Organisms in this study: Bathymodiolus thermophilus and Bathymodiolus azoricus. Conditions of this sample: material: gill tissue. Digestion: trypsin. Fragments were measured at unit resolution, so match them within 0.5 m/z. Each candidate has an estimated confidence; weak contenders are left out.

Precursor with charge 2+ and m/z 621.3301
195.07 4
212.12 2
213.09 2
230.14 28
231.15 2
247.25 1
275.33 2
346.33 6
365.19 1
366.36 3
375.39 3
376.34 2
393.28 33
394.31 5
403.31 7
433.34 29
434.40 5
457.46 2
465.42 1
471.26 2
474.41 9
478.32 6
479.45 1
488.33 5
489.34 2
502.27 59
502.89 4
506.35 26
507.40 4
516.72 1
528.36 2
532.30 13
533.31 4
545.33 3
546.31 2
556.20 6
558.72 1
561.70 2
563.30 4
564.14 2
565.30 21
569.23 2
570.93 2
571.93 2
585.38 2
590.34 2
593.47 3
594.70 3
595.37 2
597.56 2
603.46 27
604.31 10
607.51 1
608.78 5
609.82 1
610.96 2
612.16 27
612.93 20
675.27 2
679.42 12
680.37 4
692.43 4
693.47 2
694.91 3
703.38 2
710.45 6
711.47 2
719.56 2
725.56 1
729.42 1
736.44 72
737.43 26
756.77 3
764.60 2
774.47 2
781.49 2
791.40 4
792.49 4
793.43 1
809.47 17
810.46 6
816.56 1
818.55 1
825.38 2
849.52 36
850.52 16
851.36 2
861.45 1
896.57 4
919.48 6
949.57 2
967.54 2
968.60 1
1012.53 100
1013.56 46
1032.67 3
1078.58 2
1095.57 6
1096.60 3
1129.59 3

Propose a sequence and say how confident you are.
  TQYLGFVSAQK: very strong

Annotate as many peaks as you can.
| m/z | ion |
|---|---|
| 230.14 | b2 |
| 275.33 | y2 |
| 346.33 | y3 |
| 393.28 | b3 |
| 394.31 | b3 isotope |
| 433.34 | y4 |
| 434.40 | y4 isotope |
| 478.32 | a4 |
| 488.33 | b4-H2O |
| 506.35 | b4 |
| 507.40 | b4 isotope |
| 532.30 | y5 |
| 533.31 | y5 isotope |
| 545.33 | b5-H2O |
| 563.30 | b5 |
| 564.14 | b5 isotope |
| 570.93 | y10(2+) |
| 612.16 | precursor-H2O(2+) |
| 679.42 | y6 |
| 680.37 | y6 isotope |
| 692.43 | b6-H2O |
| 693.47 | b6-H2O isotope |
| 710.45 | b6 |
| 711.47 | b6 isotope |
| 736.44 | y7 |
| 737.43 | y7 isotope |
| 791.40 | b7-H2O |
| 792.49 | b7-NH3 |
| 793.43 | b7-NH3 isotope |
| 809.47 | b7 |
| 810.46 | b7 isotope |
| 849.52 | y8 |
| 850.52 | y8 isotope |
| 896.57 | b8 |
| 949.57 | b9-H2O |
| 967.54 | b9 |
| 968.60 | b9 isotope |
| 1012.53 | y9 |
| 1013.56 | y9 isotope |
| 1095.57 | b10 |
| 1096.60 | b10 isotope |